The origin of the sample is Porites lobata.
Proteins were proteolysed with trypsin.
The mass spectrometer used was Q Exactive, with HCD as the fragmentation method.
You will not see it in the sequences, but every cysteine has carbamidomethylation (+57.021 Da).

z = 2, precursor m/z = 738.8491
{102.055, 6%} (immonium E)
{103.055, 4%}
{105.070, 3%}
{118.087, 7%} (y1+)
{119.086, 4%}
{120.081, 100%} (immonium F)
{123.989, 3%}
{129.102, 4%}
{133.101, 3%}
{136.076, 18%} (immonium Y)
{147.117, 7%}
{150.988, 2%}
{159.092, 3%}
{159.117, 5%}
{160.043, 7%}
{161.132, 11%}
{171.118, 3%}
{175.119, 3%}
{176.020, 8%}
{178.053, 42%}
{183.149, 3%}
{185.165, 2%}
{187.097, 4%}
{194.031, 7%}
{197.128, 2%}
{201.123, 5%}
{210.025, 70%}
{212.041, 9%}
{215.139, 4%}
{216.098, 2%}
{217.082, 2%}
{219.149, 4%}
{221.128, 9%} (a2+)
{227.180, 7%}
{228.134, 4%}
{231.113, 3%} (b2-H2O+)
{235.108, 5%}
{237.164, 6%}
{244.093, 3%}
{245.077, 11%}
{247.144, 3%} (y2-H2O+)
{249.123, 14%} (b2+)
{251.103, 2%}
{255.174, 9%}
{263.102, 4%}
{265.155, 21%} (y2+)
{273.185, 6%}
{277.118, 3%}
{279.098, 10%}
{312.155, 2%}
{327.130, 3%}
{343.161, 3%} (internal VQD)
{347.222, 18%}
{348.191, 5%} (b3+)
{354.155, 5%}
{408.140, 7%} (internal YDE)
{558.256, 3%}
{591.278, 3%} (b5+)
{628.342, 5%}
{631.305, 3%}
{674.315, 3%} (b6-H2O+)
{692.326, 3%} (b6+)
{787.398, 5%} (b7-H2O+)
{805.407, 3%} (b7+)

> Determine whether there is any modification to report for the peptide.
No, none.

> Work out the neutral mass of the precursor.
1475.684 Da, found by subtracting 1.00728 from the m/z and multiplying the difference by 2.

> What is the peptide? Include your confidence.
#1 TFVQDTIYDEFV (99%)

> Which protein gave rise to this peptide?
Aldehyde dehydrogenase domain-containing protein (PLOB_00020019, A0ABN8RKQ5), residues 304 to 315; the same sequence is also encoded elsewhere (other genes: 1).

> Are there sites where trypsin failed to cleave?
No missed sites.